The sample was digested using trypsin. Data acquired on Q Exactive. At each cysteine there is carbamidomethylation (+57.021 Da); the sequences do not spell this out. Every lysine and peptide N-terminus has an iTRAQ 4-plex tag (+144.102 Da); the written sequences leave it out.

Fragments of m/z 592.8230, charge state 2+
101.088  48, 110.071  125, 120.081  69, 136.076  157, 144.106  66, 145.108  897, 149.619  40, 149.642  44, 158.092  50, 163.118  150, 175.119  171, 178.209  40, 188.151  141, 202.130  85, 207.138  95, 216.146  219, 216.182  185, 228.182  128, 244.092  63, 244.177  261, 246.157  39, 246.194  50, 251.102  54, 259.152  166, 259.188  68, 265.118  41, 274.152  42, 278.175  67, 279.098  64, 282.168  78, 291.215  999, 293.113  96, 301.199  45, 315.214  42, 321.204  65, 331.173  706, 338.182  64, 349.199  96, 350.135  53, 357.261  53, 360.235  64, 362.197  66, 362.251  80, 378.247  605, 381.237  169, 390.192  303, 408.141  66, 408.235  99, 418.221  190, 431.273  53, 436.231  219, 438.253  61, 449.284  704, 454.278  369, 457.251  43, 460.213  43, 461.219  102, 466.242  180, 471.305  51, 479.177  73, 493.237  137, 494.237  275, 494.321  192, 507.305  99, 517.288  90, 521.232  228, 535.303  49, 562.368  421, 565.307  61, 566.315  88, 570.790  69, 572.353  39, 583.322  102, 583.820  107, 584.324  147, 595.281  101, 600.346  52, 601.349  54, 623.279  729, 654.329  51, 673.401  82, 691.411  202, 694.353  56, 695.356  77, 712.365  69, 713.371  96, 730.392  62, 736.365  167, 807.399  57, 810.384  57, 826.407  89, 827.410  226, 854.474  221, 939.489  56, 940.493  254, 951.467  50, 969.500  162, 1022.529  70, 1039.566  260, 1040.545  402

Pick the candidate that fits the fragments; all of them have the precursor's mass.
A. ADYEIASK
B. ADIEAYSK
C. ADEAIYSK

The answer is A.

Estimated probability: 0.99
Annotation:
291.215: y1
378.247: y2
449.284: y3
562.368: y4
691.411: y5
854.474: y6
969.500: y7
216.146: b1
331.173: b2
494.237: b3
623.279: b4
736.365: b5
807.399: b6
360.235: y2-H2O
431.273: y3-H2O
673.401: y5-H2O
188.151: a1
466.242: a3
595.281: a4
583.820: parent-H2O++
251.102: internal DY-CO
265.118: internal YE-CO
279.098: internal DY
293.113: internal YE
408.141: internal DYE
136.076: imm. Y
145.108: intact tag
584.324: parent-H2O++ isotope